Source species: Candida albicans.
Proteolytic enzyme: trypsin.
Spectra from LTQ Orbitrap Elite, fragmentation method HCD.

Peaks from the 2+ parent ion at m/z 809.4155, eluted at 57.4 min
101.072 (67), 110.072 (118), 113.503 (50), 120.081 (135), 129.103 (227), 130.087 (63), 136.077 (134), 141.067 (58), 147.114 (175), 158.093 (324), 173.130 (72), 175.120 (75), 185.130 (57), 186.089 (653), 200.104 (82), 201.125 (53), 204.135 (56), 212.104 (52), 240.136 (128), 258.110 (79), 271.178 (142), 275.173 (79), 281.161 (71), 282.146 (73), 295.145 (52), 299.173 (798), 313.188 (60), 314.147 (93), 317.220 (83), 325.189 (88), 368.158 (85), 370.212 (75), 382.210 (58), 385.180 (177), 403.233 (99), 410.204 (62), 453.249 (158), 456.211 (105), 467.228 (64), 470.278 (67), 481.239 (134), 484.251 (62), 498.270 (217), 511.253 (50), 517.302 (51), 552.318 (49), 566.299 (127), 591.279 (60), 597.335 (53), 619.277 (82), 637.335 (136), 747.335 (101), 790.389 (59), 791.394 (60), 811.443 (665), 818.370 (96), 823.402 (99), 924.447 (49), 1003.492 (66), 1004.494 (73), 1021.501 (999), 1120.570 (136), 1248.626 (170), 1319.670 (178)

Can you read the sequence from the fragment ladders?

For precursor m/z 809.4155 and charge 2+: neutral mass 1616.816 Da.

Start at 19.018 (water plus a proton) and follow the y series from the C-terminus:
y1 147.114: +128.096 = K
y2 204.135: +57.021 = G
y3 275.173: +71.038 = A
y4 403.233: +128.060 = Q
y5 566.299: +163.066 = Y
y6 637.335: +71.036 = A
y(n) 823.402: +186.067 = a gap consistent with W, or A + D, or E + G
y(n) 924.447: +101.045 = T
y(n) 1021.501: +97.054 = P
y(n) 1120.570: +99.069 = V
y(n) 1248.626: +128.056 = a gap consistent with Q, or A + G
y(n) 1319.670: +71.044 = A
Last y ion to MH+: 298.15 = residues not identified by this step

With a proton (1.007) as the starting point, the b ladder from the N-terminus reads:
b2 186.089: +185.082 = a gap consistent with A + N, or G + Q
b3 299.173: +113.084 = L/I
b4 370.212: +71.039 = A
b(n) 498.270: +128.058 = a gap consistent with Q, or A + G
b(n) 597.335: +99.065 = V

Partial sequence: [185.082]LA[128.058]VPT[186.067]AYQAGK. Read L as L or I.

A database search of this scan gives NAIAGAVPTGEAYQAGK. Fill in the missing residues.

The gap of 185.082 is NA, calculated 185.080.
The gap of 128.058 is GA, calculated 128.059.
The gap of 186.067 is GE, calculated 186.064.
Total: 1616.816 Da calculated, 1616.816 Da from the precursor.

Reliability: 90%
Fragment ions:
- y1, 147.114
- y2, 204.135
- y3, 275.173
- y4, 403.233
- y5, 566.299
- y6, 637.335
- y8, 823.402
- y9, 924.447
- y10, 1021.501
- y10²⁺, 511.253
- y11, 1120.570
- y13, 1248.626
- y14, 1319.670
- b2, 186.089
- b3, 299.173
- b4, 370.212
- b6, 498.270
- b7, 597.335
- y1-H2O, 129.103
- y1-NH3, 130.087
- y10-H2O, 1003.492
- b3-H2O, 281.161
- b3-NH3, 282.146
- b5-NH3, 410.204
- b6-NH3, 481.239
- a2, 158.093
- a3, 271.178
- a6, 470.278
- int. AI, 185.130
- int. QA, 200.104
- int. GEA, 258.110
- int. AIAG, 313.188
- int. GAVP, 325.189
- int. PTGEA, 456.211
- int. PTGEAY, 619.277
- immonium Q, 101.072
- immonium Y, 136.077
- y10-H2O M+1, 1004.494